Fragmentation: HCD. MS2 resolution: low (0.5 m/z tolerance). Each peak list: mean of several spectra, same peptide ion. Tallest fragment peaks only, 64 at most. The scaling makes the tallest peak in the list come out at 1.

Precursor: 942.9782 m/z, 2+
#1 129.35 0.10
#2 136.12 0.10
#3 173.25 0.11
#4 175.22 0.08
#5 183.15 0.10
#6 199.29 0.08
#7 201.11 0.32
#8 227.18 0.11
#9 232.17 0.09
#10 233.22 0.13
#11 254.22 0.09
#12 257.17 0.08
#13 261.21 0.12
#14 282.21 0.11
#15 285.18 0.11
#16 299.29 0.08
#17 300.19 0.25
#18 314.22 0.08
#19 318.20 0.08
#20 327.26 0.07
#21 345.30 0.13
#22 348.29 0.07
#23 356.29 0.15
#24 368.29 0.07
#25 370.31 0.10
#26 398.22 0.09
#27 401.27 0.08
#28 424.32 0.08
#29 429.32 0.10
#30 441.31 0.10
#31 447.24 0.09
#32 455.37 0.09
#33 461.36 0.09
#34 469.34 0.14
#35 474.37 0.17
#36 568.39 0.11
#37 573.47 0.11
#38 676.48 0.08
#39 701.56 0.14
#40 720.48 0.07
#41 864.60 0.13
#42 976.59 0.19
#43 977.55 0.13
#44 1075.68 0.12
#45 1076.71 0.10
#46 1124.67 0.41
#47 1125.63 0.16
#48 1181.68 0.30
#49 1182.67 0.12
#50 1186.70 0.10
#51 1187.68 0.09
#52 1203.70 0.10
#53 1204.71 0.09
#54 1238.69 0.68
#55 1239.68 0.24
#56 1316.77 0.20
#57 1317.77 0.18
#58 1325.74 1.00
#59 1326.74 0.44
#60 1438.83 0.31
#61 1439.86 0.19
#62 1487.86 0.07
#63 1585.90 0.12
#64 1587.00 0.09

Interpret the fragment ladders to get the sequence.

The precursor appears at m/z 942.9782 with charge 2+; its neutral mass is 1883.942 Da.

Start at 19.018 (water plus a proton) and follow the y series from the C-terminus:
y1 175.22: +156.20 = R
y2 232.17: +56.95 = G
y3 345.30: +113.13 = L/I
y4 474.37: +129.07 = E
y5 573.47: +99.10 = V
y6 701.56: +128.09 = K/Q
y7 864.60: +163.04 = Y
y9 1124.67: +260.07 = a gap, perhaps E + M, or F + L/I, or L/I + M(+15.99), or P + Y
y10 1181.68: +57.01 = G
y11 1238.69: +57.01 = G
y12 1325.74: +87.05 = S
y13 1438.83: +113.09 = L/I
y14 1585.90: +147.07 = F
Between the last y ion and the whole peptide (MH+): 299.05 = a gap, perhaps L/I + W

With a proton (1.007) as the starting point, the b ladder from the N-terminus reads:
b2 201.11: +200.10 = a gap, perhaps A + E, or C + P, or L/I + S, or T + V
b3 300.19: +99.08 = V
b4 447.24: +147.05 = F

Result: [200.10]VFLSGG[260.07]Y(K/Q)VELGR, incomplete where a mass is shown. Each L may be isoleucine.

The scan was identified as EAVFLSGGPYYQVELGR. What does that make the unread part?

EA weighs 200.080, for the gap of 200.10.
PY weighs 260.116, for the gap of 260.07.
The peptide's calculated mass is 1883.942 Da.

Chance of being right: 0.99
Peak annotations:
ion	m/z
y1	175.22
y2	232.17
y3	345.30
y4	474.37
y5	573.47
y6	701.56
y7	864.60
y9	1124.67
y10	1181.68
y11	1238.69
y12	1325.74
y13	1438.83
y14	1585.90
b2	201.11
b3	300.19
b4	447.24
y3-H2O	327.26
b2-H2O	183.15
b3-H2O	282.21
b4-H2O	429.32
a2	173.25
a7	676.48
immonium Y	136.12
y9 13C	1125.63
y10 13C	1182.67
y11 13C	1239.68
y12 13C	1326.74
y13 13C	1439.86
y14 13C	1587.00